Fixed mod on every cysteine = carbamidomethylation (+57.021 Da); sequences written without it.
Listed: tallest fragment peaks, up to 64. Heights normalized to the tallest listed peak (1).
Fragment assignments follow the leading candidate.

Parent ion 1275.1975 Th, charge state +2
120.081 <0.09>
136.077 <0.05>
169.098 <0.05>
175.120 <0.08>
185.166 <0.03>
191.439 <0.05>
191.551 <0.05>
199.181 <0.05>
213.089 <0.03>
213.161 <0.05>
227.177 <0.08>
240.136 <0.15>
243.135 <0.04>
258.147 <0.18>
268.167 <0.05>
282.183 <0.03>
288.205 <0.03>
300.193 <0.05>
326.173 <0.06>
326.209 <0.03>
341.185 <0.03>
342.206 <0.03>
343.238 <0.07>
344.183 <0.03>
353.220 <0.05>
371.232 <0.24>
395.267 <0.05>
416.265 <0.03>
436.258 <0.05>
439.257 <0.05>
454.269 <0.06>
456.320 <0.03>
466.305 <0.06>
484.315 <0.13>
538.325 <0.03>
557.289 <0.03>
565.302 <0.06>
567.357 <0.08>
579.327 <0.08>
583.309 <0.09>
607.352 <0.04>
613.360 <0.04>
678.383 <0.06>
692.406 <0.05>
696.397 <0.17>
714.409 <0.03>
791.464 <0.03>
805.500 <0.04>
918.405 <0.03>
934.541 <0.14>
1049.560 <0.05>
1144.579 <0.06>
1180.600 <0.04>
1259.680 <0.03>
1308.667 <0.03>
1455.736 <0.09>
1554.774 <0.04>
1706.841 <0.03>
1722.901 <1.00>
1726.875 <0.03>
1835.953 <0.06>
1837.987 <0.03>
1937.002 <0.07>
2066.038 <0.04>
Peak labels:
120.081,imm F
136.077,imm Y
169.098,internal PA
175.120,y1
185.166,internal VL-CO
199.181,internal LI-CO
213.161,internal VL
227.177,internal LI
240.136,b3-H2O
243.135,internal IE
258.147,b3
268.167,internal PAV
282.183,internal IPA
288.205,y2
300.193,internal SVL
326.173,internal IET-H2O
343.238,a4
344.183,internal IET
353.220,b4-H2O
371.232,b4
416.265,y3
456.320,a5
466.305,b5-H2O
484.315,b5
579.327,y4
613.360,b6
692.406,y5
696.397,b7-H2O
714.409,b7
805.500,y6
934.541,y7
1049.560,y8
1180.600,y9
1308.667,y10
1455.736,y11
1554.774,y12
1722.901,y14
1726.875,b16-H2O
1835.953,y15
1937.002,y16
2066.038,y17
Leading candidate: ASVLIETIPAVFQMDEIIYQLR [99%]
Modified residues: none | Chemical formula: C117H189N27O34S | Error: +7.6 ppm | Intensity explained: 79% | Backbone bonds with an ion: 18 of 21 | Organism: Candida albicans | Stretches of unproven order: A1-V3, P9-A10

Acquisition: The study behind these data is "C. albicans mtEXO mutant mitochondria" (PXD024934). The biological material was derived from Candida albicans. Recorded for this sample: material: isolated mitochondria; extract: FASP trypsin digest. Enzyme used for proteolysis: trypsin. Mass spectrometer LTQ Orbitrap Elite, fragmentation HCD.